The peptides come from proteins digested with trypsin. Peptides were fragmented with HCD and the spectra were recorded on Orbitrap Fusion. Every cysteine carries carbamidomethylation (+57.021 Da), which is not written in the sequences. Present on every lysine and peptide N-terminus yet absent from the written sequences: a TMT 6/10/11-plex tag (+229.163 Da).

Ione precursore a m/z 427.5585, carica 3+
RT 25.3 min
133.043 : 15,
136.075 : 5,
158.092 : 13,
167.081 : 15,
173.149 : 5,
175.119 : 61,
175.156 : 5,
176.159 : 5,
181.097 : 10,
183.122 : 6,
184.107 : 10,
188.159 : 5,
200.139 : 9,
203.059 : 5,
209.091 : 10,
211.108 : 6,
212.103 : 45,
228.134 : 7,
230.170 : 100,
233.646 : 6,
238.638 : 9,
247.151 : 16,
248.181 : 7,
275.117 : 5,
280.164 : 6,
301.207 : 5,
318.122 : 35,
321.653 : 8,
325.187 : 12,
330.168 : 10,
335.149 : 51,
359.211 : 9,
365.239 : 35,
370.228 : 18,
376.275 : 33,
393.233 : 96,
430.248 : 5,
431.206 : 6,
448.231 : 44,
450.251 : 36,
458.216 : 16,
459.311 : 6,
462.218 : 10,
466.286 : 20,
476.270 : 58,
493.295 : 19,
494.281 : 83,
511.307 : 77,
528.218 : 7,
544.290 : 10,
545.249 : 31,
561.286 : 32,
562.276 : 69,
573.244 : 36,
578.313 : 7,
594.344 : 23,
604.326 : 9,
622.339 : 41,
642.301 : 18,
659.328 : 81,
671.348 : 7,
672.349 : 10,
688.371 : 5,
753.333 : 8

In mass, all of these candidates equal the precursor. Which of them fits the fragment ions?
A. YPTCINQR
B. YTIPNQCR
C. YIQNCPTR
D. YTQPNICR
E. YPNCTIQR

YTQPNICR, labeled D. Ion matches (b and y): 2 for A, 4 for B, 2 for C, 9 for D and 3 for E.

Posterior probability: 99%
Assignments: 133.043 -> imm. C(cam), 136.075 -> imm. Y, 158.092 -> y1-17, 175.119 -> y1, 184.107 -> PN-28 internal, 200.139 -> NI-28 internal, 212.103 -> PN internal, 228.134 -> NI internal, 230.170 -> tag ion, 318.122 -> y2-17, 321.653 -> y5-17^2+, 325.187 -> PNI internal, 330.168 -> y5^2+, 335.149 -> y2, 365.239 -> a1, 393.233 -> b1, 431.206 -> y3-17, 448.231 -> y3, 466.286 -> a2, 476.270 -> b2-18, 494.281 -> b2, 545.249 -> y4-17, 562.276 -> y4, 594.344 -> a3, 604.326 -> b3-18, 622.339 -> b3, 642.301 -> y5-17, 659.328 -> y5